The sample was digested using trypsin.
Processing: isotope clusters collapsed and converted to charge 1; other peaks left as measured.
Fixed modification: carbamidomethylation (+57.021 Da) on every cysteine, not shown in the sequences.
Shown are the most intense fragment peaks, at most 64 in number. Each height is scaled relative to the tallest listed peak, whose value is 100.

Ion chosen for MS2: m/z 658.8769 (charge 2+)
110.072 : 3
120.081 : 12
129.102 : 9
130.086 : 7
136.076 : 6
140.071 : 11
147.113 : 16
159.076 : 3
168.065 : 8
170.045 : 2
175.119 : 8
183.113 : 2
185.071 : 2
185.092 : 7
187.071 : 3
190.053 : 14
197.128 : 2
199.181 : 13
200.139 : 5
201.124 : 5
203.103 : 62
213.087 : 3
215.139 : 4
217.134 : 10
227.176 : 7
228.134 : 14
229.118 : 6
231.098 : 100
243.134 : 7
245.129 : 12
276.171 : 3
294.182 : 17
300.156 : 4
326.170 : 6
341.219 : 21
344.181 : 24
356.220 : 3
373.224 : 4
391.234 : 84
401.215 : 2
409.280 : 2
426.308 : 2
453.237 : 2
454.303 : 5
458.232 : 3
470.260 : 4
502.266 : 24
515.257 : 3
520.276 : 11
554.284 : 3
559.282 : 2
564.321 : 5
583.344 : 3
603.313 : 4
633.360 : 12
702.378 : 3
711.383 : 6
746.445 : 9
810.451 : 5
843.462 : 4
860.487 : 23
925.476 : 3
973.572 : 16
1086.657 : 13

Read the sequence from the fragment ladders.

The neutral mass of the precursor (m/z 658.8769, 2+) is 1315.739 Da.

y ladder as read from the C-terminus, with water plus a proton (19.018) as the base:
y1 147.113: +128.095 = K
y2 294.182: +147.069 = F
y3 391.234: +97.052 = P
y4 520.276: +129.042 = E
y5 633.360: +113.084 = L/I
y6 746.445: +113.085 = L/I
y7 860.487: +114.042 = N
y8 973.572: +113.085 = L/I
y9 1086.657: +113.085 = L/I
Interval from the last y ion to the full peptide (MH+): 230.09 = a gap that could be E + T, or M + V

b ions in order from the N-terminus, measured from a proton (1.007):
b2 231.098: +230.091 = a gap that could be E + T, or M + V
b3 344.181: +113.083 = L/I

That gives <gap 230.091>LLNLLEPFK; these steps do not settle the rest. Leu and Ile weigh the same, so both are written L.

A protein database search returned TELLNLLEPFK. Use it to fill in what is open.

Gap 230.091 -> TE (230.090)
Peptide mass: 1315.739 Da (calculated).

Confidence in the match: firm
Fragment annotation:
147.113 y1 +K
294.182 y2 +F
391.234 y3 +P
520.276 y4 +E
633.360 y5 +L
746.445 y6 +L
860.487 y7 +N
973.572 y8 +L
1086.657 y9 +L
231.098 b2 +TE
344.181 b3 +L
129.102 y1-H2O
130.086 y1-NH3
276.171 y2-H2O
373.224 y3-H2O
502.266 y4-H2O
843.462 y7-NH3
213.087 b2-H2O
326.170 b3-H2O
554.284 b5-NH3
203.103 a2
199.181 internal-LL-CO
200.139 internal-LN-CO
215.139 internal-EL-CO
217.134 internal-PF-CO
227.176 internal-LL
228.134 internal-LN
243.134 internal-EL
245.129 internal-PF
341.219 internal-LLN
356.220 internal-ELL
454.303 internal-LLNL
470.260 internal-ELLN
120.081 imm. F